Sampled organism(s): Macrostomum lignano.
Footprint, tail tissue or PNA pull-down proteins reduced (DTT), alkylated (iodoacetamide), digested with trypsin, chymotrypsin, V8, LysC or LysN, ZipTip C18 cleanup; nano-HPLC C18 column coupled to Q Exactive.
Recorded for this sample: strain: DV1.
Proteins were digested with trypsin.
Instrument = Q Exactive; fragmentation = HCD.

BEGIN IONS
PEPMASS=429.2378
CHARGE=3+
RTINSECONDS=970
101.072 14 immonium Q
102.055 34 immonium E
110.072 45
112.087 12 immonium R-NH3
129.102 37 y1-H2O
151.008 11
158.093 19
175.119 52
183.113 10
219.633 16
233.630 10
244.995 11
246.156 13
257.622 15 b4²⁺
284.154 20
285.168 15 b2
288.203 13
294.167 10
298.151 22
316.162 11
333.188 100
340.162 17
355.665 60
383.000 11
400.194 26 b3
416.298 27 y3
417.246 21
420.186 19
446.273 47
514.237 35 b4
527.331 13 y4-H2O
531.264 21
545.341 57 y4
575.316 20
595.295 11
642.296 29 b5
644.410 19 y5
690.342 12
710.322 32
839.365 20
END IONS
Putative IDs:
- RQDNQVELRK: confident
Modifications: none | Molecular formula: C52H92N20O18 | Monoisotopic mass: 1284.6898 Da | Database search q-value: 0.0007 | Neutral mass: 1284.692 Da | Stretches of unproven order: R1-Q2, L8-K10
Probably mixed in: HRATEDEISAR, 3+, precursor 428.88. Ions: y1 175.119, y2 246.156, b2 294.167, y3 333.188, y4 446.273, y5 575.316, b5 595.295, y6 690.342, b6 710.322, b7 839.365